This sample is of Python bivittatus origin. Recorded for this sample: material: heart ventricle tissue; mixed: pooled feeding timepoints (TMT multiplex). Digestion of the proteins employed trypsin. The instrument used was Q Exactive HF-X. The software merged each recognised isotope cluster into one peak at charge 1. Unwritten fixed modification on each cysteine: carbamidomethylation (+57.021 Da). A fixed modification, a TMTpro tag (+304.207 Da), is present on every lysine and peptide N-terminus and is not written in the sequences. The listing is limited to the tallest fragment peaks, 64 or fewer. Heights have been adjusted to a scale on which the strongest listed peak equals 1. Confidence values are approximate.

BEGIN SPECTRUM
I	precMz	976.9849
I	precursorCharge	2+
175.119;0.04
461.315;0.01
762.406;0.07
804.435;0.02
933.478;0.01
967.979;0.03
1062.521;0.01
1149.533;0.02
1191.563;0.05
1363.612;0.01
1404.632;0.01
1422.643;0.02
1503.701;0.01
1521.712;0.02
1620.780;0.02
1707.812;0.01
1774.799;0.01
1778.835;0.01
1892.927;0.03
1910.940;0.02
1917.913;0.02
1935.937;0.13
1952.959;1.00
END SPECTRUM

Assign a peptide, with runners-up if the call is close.
1. REGDEEEWSVVSAR - 99%

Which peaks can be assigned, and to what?
175.119 (y1), 461.315 (b1), 762.406 (b4), 804.435 (y7), 933.478 (y8), 967.979 (p-H2O++), 1062.521 (y9), 1149.533 (b7), 1191.563 (y10), 1363.612 (y12), 1404.632 (b9-H2O), 1422.643 (b9), 1503.701 (b10-H2O), 1521.712 (b10), 1620.780 (b11), 1707.812 (b12), 1778.835 (b13), 1952.959 (p)